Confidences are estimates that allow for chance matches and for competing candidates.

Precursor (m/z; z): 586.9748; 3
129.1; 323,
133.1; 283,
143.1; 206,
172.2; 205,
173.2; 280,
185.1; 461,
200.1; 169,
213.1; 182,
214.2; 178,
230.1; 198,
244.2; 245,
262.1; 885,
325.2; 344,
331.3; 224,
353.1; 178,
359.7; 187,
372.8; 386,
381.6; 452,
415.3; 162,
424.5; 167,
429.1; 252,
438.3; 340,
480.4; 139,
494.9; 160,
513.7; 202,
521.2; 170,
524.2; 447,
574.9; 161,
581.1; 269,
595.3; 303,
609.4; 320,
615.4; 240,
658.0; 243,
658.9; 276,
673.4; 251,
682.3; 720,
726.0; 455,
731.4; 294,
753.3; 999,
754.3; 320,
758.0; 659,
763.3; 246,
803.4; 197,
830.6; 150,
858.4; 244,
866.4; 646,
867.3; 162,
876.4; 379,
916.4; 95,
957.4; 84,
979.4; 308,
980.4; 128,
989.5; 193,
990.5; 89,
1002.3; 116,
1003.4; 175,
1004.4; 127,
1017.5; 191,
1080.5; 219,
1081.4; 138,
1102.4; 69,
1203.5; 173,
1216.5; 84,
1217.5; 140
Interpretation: QAGIATHTLIASAFDSR [99%]
Order not shown by the fragments: Q1-A2, G3-T6, F14-D15, S16-R17
Peak labels: 200.1 = b2 | 244.2 = y2-H2O | 262.1 = y2 | 353.1 = b4-NH3 | 381.6 = b8-H2O++ | 438.3 = b9-H2O++ | 494.9 = b10-H2O++ | 524.2 = y4 | 581.1 = parent-H2O+++ | 595.3 = y5 | 609.4 = y11++ | 682.3 = y6 | 753.3 = y7 | 754.3 = y7 isotope | 763.3 = b8-NH3 | 866.4 = y8 | 867.3 = y8 isotope | 979.4 = y9 | 980.4 = y9 isotope | 989.5 = b10-NH3 | 990.5 = b10-NH3 isotope | 1080.5 = y10 | 1081.4 = y10 isotope | 1217.5 = y11

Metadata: The sample was digested using trypsin. Fragmentation: HCD; instrument: Orbitrap Fusion. MS2 resolution: low (0.5 m/z tolerance).